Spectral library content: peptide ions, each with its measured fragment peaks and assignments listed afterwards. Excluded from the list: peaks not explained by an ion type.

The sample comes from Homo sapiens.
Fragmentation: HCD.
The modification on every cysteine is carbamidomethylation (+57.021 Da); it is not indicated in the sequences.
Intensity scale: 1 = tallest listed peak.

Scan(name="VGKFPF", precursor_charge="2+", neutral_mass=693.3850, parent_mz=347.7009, peakList=[(120.0813, 0.140, "imm F"), (129.1028, 0.105, "a(2)"), (166.0869, 0.080, "y(1)"), (186.1245, 0.223, "int. GK"), (245.1296, 0.073, "y(2)-18"), (263.1399, 1.000, "y(2)"), (285.1925, 0.036, "b(3)"), (333.1931, 0.492, "int. GKF"), (410.2087, 0.398, "y(3)"), (414.2513, 0.047, "b(4)-18"), (430.2478, 0.045, "int. GKFP"), (432.2620, 0.135, "b(4)"), (538.3053, 0.046, "y(4)"), (595.3257, 0.490, "y(5)")])
Certainty: confident

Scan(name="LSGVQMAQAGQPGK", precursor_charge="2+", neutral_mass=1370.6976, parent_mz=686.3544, peakList=[(101.0711, 0.137, "imm Q"), (129.1020, 0.527, "y(1)-18"), (130.0865, 0.090, "y(1)-17"), (147.1125, 0.261, "y(1)"), (173.1282, 0.151, "a(2)"), (200.1030, 0.078, "int. AQ"), (201.1228, 0.160, "b(2)"), (204.1342, 0.146, "y(2)"), (228.1327, 0.099, "int. VQ"), (240.1334, 0.307, "b(3)-18"), (244.1286, 0.134, "int. SGV"), (258.1439, 0.185, "b(3)"), (285.1555, 0.125, "int. GVQ"), (301.1863, 1.000, "y(3)"), (329.2169, 0.335, "a(4)"), (331.1449, 0.083, "int. QMA"), (357.2132, 0.132, "b(4)"), (372.1876, 0.079, "int. SGVQ"), (486.2685, 0.183, "y(5)"), (557.3026, 0.215, "y(6)"), (668.3381, 0.084, "y(7)-17"), (756.4009, 0.332, "y(8)"), (887.4365, 0.308, "y(9)"), (998.4760, 0.088, "y(10)-17"), (1015.4995, 0.250, "y(10)")])
Certainty: confident